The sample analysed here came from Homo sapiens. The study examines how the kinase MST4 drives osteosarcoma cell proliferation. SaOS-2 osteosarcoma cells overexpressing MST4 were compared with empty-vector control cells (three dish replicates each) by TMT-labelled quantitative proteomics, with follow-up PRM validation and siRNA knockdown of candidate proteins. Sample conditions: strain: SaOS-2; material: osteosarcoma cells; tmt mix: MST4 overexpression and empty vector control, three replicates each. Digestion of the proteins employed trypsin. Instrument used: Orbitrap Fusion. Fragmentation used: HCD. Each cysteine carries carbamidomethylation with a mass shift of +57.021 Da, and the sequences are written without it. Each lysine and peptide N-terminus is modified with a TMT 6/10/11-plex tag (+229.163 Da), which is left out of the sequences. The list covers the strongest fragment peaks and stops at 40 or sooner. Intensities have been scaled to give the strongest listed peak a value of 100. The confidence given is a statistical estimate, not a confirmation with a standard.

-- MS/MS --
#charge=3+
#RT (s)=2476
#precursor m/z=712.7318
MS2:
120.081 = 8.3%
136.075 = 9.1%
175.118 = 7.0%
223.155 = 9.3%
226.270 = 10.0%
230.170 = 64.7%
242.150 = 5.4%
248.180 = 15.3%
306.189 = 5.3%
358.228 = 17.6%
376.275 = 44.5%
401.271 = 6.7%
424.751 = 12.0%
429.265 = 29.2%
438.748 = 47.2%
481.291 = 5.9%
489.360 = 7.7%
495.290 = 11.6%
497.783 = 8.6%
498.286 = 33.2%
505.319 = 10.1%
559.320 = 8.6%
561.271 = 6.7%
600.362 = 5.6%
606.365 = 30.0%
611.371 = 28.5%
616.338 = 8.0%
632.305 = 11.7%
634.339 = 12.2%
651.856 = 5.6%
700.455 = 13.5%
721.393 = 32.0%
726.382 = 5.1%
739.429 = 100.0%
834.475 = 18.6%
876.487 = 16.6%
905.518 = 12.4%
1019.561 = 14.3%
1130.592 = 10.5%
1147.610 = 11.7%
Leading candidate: QAS[Dehydrated]IQHIQNAIDTEK
Estimated confidence: 0.90
Close rivals: -
Elemental formula: C87[13C]8H156N24[15N]2O29
Theoretical neutral mass: 2135.1741 Da
Error: -0.2 ppm
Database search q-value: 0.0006
Protein's organism: Homo sapiens
Observed mass: 2135.174 Da
Order taken from the database: none
Peak annotations: b5 = 739.43, tag ion = 230.17, b6++ = 438.75, y1 = 376.28, b3 = 498.29, y4 = 721.39, y3 = 606.37, b2 = 429.27, b4 = 611.37, y5 = 834.48, b1 = 358.23, b6 = 876.49, y7 = 1019.56, y6 = 905.52, y8 = 1147.61, b7++ = 495.29, y8-NH3 = 1130.59, y2 = 505.32, b8++ = 559.32, b9++ = 616.34, a2 = 401.27, b10++ = 651.86, int. IQ = 242.15